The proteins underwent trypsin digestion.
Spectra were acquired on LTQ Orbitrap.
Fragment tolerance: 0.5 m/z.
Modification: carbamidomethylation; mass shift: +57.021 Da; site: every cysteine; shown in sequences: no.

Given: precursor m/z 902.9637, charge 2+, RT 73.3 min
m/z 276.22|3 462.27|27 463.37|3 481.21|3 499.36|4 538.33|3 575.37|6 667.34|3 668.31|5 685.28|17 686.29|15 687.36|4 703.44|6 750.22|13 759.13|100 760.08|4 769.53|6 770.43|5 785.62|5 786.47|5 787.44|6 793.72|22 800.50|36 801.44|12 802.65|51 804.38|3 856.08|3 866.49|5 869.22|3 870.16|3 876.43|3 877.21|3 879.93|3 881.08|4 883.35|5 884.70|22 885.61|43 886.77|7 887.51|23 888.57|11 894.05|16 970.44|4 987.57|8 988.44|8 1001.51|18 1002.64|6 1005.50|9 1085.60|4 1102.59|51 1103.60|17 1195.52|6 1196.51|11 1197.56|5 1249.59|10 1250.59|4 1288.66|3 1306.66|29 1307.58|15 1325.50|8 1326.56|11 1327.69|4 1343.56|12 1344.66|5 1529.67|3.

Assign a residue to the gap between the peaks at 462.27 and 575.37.
Subtraction gives 113.10, which matches the residue mass of leucine or isoleucine (L/I) (113.08).

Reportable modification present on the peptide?
No.

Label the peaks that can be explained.
y2 at 276.22, y4 at 462.27, y4 isotope at 463.37, b5-H2O at 481.21, b5 at 499.36, b6-H2O at 538.33, y5 at 575.37, b7-H2O at 685.28, y14++ at 759.13, b8-NH3 at 787.44, y15-H2O++ at 793.72, y7 at 800.50, y7 isotope at 801.44, y15++ at 802.65, b8 at 804.38, y8 at 887.51, y8 isotope at 888.57, parent-H2O++ at 894.05, b10-H2O at 987.57, b10-NH3 at 988.44, y9 at 1001.51, y9 isotope at 1002.64, b10 at 1005.50, y10 at 1102.59, y10 isotope at 1103.60, y11 at 1249.59, y11 isotope at 1250.59, y12-H2O at 1288.66, y12 at 1306.66, y12 isotope at 1307.58, b13-NH3 at 1326.56, b13-NH3 isotope at 1327.69, b13 at 1343.56, b13 isotope at 1344.66, b15 at 1529.67

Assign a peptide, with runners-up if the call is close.
SNSPIGFTNSPQISVTR
How sure: 99%
Alternative assignments: none

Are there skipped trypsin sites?
Zero.